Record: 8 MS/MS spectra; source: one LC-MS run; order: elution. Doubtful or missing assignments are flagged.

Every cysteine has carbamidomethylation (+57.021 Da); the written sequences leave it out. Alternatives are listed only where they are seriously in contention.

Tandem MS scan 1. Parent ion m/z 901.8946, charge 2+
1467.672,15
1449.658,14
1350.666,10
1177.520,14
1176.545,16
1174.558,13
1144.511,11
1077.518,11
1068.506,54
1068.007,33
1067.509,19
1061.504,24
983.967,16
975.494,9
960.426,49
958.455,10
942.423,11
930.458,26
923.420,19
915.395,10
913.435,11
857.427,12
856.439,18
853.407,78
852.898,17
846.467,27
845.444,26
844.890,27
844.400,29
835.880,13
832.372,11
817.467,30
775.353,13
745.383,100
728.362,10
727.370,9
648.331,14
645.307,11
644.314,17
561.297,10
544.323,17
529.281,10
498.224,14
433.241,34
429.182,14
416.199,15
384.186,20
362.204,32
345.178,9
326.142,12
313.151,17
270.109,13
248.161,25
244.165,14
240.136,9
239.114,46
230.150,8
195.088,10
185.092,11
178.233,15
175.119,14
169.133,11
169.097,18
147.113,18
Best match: KSMS(ph)LDMGQPSQANTK
Reliability: 55%
Also possible: KS(ph)MSLDMGQPSQANTK (confidence 45%)
Ion assignments, taking the likeliest candidate:
147.113 → y1 +K
248.161 → y2 +T
362.204 → y3 +N
433.241 → y4 +A
561.297 → y5 +Q
648.331 → y6 +S
745.383 → y7 +P
930.458 → y9 +GQ
1061.504 → y10 +M
645.307 → y12^2 +LD
230.150 → y2-H2O
345.178 → y3-NH3
727.370 → y7-H2O
728.362 → y7-NH3
913.435 → y9-NH3
416.199 → b4-H3PO4
529.281 → b5-H3PO4
644.314 → b6-H3PO4
775.353 → b7-H3PO4
832.372 → b8-H3PO4
960.426 → b9-H3PO4
1144.511 → b11-H3PO4
852.898 → prec-H3PO4^2
313.151 → internal-QPS
384.186 → internal-PSQA

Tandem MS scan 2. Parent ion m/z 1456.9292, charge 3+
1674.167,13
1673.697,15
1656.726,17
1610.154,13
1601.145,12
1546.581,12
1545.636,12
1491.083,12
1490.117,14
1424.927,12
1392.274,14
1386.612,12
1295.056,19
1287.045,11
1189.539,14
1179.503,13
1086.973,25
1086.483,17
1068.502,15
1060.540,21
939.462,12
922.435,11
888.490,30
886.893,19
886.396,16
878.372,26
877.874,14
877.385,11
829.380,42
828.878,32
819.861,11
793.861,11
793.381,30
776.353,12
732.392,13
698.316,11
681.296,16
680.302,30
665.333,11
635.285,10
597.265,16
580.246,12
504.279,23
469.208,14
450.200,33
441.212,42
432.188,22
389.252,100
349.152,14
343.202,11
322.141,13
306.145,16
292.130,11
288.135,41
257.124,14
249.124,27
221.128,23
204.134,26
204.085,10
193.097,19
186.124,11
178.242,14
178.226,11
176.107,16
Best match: FTGYQTIQQQSSSETEGEGGNTADAS(ph)S(ph)EEEGDRVEDGKGK
Reliability: 25%
Also possible: FTGYQTIQQQS(ph)SSETEGEGGNTADASS(ph)EEEGDRVEDGKGK (confidence 5%)
Ion assignments, taking the likeliest candidate:
204.134 → y2 +GK
389.252 → y4 +GK
504.279 → y5 +D
732.392 → y7 +VE
888.490 → y8 +R
1060.540 → y10 +GD
249.124 → b2 +FT
306.145 → b3 +G
469.208 → b4 +Y
597.265 → b5 +Q
698.316 → b6 +T
939.462 → b8 +IQ
186.124 → y2-H2O
877.874 → y16-H3PO4^2
288.135 → b3-H2O
580.246 → b5-NH3
680.302 → b6-H2O
922.435 → b8-NH3
221.128 → a2
441.212 → a4
257.124 → internal-QQ
292.130 → internal-YQ
322.141 → internal-TGY
349.152 → internal-GYQ
450.200 → internal-TGYQ
878.372 → y16-H3PO4^2+i

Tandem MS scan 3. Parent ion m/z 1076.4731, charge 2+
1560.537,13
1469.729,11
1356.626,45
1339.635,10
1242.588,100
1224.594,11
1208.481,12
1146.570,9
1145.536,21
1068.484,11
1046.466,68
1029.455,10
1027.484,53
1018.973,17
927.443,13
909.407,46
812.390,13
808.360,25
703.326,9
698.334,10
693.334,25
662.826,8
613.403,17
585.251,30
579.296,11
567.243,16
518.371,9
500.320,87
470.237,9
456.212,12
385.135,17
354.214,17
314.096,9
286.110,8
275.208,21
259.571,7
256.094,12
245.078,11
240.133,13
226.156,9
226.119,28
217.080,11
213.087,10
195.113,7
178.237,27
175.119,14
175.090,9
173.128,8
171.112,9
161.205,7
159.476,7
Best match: S(ph)LGSEEINPVHTDNFQER
Reliability: 90%
Also possible: SLGS(ph)EEINPVHTDNFQER (confidence 10%)
Intensity explained: 50%
Ion assignments, taking the likeliest candidate:
175.119 → y1 +R
693.334 → y5
808.360 → y6 +D
909.407 → y7 +T
1046.466 → y8 +H
1145.536 → y9 +V
1242.588 → y10 +P
1356.626 → y11 +N
1469.729 → y12 +I
240.133 → b3-H3PO4
456.212 → b5-H3PO4
585.251 → b6-H3PO4
698.334 → b7-H3PO4
1027.484 → prec-H3PO4^2
171.112 → internal-LG
217.080 → internal-SE

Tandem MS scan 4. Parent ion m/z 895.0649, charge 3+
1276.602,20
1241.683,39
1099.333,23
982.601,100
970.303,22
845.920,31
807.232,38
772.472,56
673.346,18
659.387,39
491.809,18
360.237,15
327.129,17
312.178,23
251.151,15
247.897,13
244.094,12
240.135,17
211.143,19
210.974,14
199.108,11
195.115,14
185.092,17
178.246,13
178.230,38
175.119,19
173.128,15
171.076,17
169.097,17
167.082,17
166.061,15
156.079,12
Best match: HGS(ph)GADSDYENTQSGDPLLGLEGKR
Reliability: 50%
Also possible: HGSGADS(ph)DYENTQSGDPLLGLEGKR (confidence 35%)
Ion assignments, taking the likeliest candidate:
175.119 → y1 +R
360.237 → y3 +GK
659.387 → y6 +GLE
772.472 → y7 +L
982.601 → y9 +PL
491.809 → y9^2
1241.683 → y12 +SGD
807.232 → b8
970.303 → b9 +Y
1099.333 → b10 +E
211.143 → internal-PL
244.094 → internal-EN

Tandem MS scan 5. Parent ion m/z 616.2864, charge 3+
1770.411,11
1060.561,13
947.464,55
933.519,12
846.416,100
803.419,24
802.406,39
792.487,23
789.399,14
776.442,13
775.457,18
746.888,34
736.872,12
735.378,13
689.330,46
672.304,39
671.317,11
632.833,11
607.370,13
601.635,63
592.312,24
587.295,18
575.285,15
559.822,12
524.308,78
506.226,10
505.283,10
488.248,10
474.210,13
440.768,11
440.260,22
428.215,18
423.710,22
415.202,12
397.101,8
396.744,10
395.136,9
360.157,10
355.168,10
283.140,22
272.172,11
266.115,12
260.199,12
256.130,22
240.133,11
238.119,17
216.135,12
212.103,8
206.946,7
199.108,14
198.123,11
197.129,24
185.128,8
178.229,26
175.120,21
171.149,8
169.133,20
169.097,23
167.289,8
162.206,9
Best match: KSPDFNLTGS(ph)QSNMLK
Reliability: 98%
Intensity explained: 40%
Ion assignments:
260.199 → y2 +LK
505.283 → y4 +NM
592.312 → y5 +S
216.135 → b2 +KS
428.215 → b4 +PD
575.285 → b5 +F
689.330 → b6 +N
802.406 → b7 +L
488.248 → y4-NH3
789.399 → y7-H3PO4
846.416 → y8-H3PO4
423.710 → y8-H3PO4^2
947.464 → y9-H3PO4
1060.561 → y10-H3PO4
198.123 → b2-H2O
199.108 → b2-NH3
671.317 → b6-H2O
672.304 → b6-NH3
360.157 → internal-PDF

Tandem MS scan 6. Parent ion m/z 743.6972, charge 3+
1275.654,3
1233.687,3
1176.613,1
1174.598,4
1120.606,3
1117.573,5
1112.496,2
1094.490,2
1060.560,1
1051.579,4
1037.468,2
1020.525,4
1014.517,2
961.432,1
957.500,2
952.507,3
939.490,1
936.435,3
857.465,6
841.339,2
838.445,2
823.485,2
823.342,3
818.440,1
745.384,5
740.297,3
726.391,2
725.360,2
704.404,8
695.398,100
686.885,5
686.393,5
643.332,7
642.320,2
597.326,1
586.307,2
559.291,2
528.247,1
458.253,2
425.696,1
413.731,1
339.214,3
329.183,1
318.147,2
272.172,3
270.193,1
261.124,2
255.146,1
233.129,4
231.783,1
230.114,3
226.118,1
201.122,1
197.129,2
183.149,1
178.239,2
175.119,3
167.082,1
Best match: RTSS(ph)LDTITGPYLTGQWPR
Reliability: 40%
Also possible: RTS(ph)SLDTITGPYLTGQWPR (confidence 40%); RT(ph)SSLDTITGPYLTGQWPR (confidence 20%)
Ion assignments, taking the likeliest candidate:
175.119 → y1 +R
272.172 → y2 +P
458.253 → y3 +W
586.307 → y4 +Q
643.332 → y5 +G
857.465 → y7 +LT
1020.525 → y8 +Y
1117.573 → y9 +P
559.291 → y9^2
1174.598 → y10 +G
1275.654 → y11 +T
745.384 → y13^2 +TI
740.297 → b6
841.339 → b7 +T
528.247 → b9^2 +IT
1112.496 → b10 +G
255.146 → y2-NH3
642.320 → b6-H3PO4
823.342 → b7-H2O
936.435 → b8-H2O
957.500 → b9-H3PO4
1037.468 → b9-H2O
1014.517 → b10-H3PO4
1094.490 → b10-H2O
318.147 → internal-GPY

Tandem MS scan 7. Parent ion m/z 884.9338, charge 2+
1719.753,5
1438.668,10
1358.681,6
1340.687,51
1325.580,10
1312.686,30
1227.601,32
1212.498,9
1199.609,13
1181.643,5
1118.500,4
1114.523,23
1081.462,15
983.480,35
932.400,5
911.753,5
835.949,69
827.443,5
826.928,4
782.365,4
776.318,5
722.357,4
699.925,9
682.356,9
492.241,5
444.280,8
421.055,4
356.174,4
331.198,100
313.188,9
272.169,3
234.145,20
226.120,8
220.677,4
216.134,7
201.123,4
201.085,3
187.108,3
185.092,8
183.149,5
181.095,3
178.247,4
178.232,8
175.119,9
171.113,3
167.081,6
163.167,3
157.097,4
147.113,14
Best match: SLDRLDS(ph)VDMLLPSK
Reliability: 70%
Also possible: S(ph)LDRLDSVDMLLPSK (confidence 30%)
Ion assignments, taking the likeliest candidate:
147.113 → y1 +K
234.145 → y2 +S
331.198 → y3 +P
444.280 → y4 +L
201.123 → b2 +SL
1081.462 → b9
1212.498 → b10 +M
1325.580 → b11 +L
1438.668 → b12 +L
216.134 → y2-H2O
313.188 → y3-H2O
682.356 → b6-H2O
983.480 → b9-H3PO4
492.241 → b9-H3PO4^2
1114.523 → b10-H3PO4
1227.601 → b11-H3PO4
1340.687 → b12-H3PO4
835.949 → prec-H3PO4^2
157.097 → internal-PS-CO
167.081 → internal-PS-H2O
185.092 → internal-PS

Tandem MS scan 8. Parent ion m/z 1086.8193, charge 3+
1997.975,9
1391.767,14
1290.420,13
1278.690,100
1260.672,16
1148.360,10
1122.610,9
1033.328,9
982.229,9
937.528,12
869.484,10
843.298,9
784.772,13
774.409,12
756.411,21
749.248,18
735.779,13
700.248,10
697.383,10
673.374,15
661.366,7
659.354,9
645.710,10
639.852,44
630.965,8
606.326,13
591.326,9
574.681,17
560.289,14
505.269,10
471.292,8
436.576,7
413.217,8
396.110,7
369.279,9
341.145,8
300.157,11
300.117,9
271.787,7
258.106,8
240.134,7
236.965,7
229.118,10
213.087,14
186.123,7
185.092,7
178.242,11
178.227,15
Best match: YDPDSGHDS(ph)GAEDAAVEALPPFAFLTIGMGK
Reliability: 30%
Also possible: YDPDS(ph)GHDSGAEDAAVEALPPFAFLTIGMGK (confidence 30%)
Ion assignments, taking the likeliest candidate:
606.326 → y6
937.528 → y9 +AFL
591.326 → y11^2 +PF
1278.690 → y12 +P
639.852 → y12^2
1391.767 → y13 +L
749.248 → b14^2
784.772 → b15^2 +A
186.123 → y2-H2O
1260.672 → y12-H2O
700.248 → b14-H3PO4^2
735.779 → b15-H3PO4^2
185.092 → internal-DP-CO
213.087 → internal-DP
229.118 → internal-VE
300.157 → internal-AVE
413.217 → internal-PPFA
560.289 → internal-PPFAF
673.374 → internal-PPFAFL

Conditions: The origin of the sample is Mus musculus. Conditions of this sample: strain: C57; material: sensorimotor cortex homogenate; treatment: monomeric alpha-synuclein (control); time: 3 months post-injection; extract: phosphopeptide enrichment (PolyMAC). The protein sample was treated with trypsin for digestion. Tandem mass spectra were obtained on Orbitrap Fusion Lumos by means of HCD fragmentation.